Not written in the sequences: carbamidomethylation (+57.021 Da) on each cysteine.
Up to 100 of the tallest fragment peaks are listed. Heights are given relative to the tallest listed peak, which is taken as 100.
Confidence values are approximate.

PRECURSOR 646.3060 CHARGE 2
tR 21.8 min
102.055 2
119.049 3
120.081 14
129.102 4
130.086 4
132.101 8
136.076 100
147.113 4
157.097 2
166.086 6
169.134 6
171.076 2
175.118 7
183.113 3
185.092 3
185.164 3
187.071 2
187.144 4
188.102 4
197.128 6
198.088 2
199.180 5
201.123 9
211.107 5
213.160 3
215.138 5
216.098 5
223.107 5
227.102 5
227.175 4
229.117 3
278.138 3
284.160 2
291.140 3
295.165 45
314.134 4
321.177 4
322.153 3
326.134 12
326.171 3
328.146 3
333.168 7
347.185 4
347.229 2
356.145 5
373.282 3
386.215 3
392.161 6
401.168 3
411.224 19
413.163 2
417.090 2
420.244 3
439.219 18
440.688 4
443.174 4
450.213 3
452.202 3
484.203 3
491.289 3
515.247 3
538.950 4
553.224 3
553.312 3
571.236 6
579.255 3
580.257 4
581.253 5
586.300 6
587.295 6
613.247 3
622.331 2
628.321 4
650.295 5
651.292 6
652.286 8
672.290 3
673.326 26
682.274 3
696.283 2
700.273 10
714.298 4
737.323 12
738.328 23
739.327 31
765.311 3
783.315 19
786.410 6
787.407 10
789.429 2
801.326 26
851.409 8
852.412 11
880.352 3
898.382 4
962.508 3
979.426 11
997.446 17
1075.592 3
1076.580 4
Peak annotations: 132.101 is y1 +L, 295.165 is y2 +Y, 491.289 is y4 +PV, 185.092 is b2 +SP, 314.134 is b3 +E, 443.174 is b4 +E, 571.236 is b6 +GA, 700.273 is b7 +E, 801.326 is b8 +T, 898.382 is b9 +P, 997.446 is b10 +V, 553.224 is b6-H2O, 682.274 is b7-H2O, 783.315 is b8-H2O, 979.426 is b10-H2O, 157.097 is a2, 356.145 is internal PEE, 413.163 is internal PEEG, 484.203 is internal PEEGA, 613.247 is internal PEEGAE, 102.055 is Imm-E, 136.076 is Imm-Y
Leading candidate: SPEEGAETPVYL
ID confidence: secure, 99%
Chemical formula: C57H86N12O22 | Error: -0.4 ppm | Explained intensity: 39% | Bond coverage: 9 of 11 | Protein's organism: Homo sapiens | Neutral mass: 1290.597 Da | Peptide ends: one end was not made by the enzyme

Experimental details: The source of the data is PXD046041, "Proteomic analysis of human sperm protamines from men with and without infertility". The sample is from Homo sapiens. Sample details: material: sperm; extract: acid-extracted protamines, gel bands of protamine 1 and 2. Protein cleavage by trypsin. The instrument in this experiment was Orbitrap Fusion Lumos.